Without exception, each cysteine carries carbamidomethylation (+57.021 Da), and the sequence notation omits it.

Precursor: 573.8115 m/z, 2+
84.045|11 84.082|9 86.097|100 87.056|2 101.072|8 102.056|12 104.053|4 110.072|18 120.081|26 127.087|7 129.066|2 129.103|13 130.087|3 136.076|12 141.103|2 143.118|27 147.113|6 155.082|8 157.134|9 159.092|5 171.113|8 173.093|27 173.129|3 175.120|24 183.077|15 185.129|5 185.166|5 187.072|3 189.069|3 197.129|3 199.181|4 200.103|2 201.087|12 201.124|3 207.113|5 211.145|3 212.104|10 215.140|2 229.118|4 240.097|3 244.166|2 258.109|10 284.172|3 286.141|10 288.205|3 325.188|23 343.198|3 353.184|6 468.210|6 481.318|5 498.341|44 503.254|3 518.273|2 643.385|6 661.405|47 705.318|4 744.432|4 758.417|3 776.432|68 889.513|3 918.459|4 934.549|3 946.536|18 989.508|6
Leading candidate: EAGIDYPLIR
P(correct): 99%
Not ruled out: none
Calculated monoisotopic mass: 1145.6081 Da | Error: +0.3 ppm | Share of listed intensity explained: 69% | Backbone bonds with an ion: 7 of 9 | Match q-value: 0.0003 | Neutral mass: 1145.608 Da
Fragment annotation: y1 +R (175.120), y2 +I (288.205), y4 +PL (498.341), y5 +Y (661.405), y6 +D (776.432), y7 +I (889.513), y8 +G (946.536), b2 +EA (201.087), b3 +G (258.109), y4-NH3 (481.318), y6-H2O (758.417), b2-H2O (183.077), b3-H2O (240.097), b4-H2O (353.184), b5-H2O (468.210), a1 (102.056), a2 (173.093), int(AG-CO) (101.072), int(AG) (129.066), int(GI-CO) (143.118), int(GI) (171.113), int(ID-CO) (201.124), int(PL) (211.145), int(ID) (229.118), int(GID) (286.141), Imm-E-H2O (84.045), Imm-L/I (86.097), Imm-Y (136.076)

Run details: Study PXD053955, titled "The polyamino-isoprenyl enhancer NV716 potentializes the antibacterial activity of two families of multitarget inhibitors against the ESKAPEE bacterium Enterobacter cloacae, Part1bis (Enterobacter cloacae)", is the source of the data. The sample was prepared from Enterobacter cloacae. Conditions of this sample: strain: ATCC 23355; material: cell lysate; extract: streptavidin enrichment of click-labelled proteins. Protease used: trypsin. The instrument in this experiment was Q Exactive Plus. Fragment peaks have been charge-reduced to 1+ wherever their charge could be determined.